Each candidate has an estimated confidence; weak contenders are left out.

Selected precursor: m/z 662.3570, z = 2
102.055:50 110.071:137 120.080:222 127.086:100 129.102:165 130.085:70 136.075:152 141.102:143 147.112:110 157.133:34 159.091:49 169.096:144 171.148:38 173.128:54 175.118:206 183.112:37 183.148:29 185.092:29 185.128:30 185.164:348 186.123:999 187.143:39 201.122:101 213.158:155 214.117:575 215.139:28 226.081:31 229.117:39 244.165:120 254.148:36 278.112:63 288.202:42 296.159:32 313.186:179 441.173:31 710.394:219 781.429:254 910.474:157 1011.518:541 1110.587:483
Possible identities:
- NVVTEAGFFAIR, 99%
Chemical formula: C61H94N16O17
Calculated mass: 1322.6983 Da
Backbone bonds with an ion: 7 of 11
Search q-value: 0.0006
Residues the ladder does not order: N1-V2, G7-A10
Identified fragments:
- 175.118: y1+
- 288.202: y2+
- 710.394: y6+
- 781.429: y7+
- 910.474: y8+
- 1011.518: y9+
- 1110.587: y10+
- 214.117: b2+
- 313.186: b3+
- 296.159: b3-NH3+
- 186.123: a2+
- 157.133: AI-CO internal
- 173.128: VT-CO internal
- 183.112: VT-H2O internal
- 185.128: AI internal
- 201.122: VT internal
- 102.055: immonium E
- 120.080: immonium F

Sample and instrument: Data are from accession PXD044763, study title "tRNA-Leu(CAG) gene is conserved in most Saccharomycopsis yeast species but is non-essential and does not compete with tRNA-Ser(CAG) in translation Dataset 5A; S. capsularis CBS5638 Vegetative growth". Source species: Saccharomycopsis capsularis. Recorded for this sample: strain: CBS5638; material: cells; time: 3 days (vegetative growth); medium: YPD agar. The proteins were cleaved with trypsin. Analysis was carried out on Q Exactive. The peak lists were processed by MaxQuant, which moves fragments of known charge to their 1+ m/z.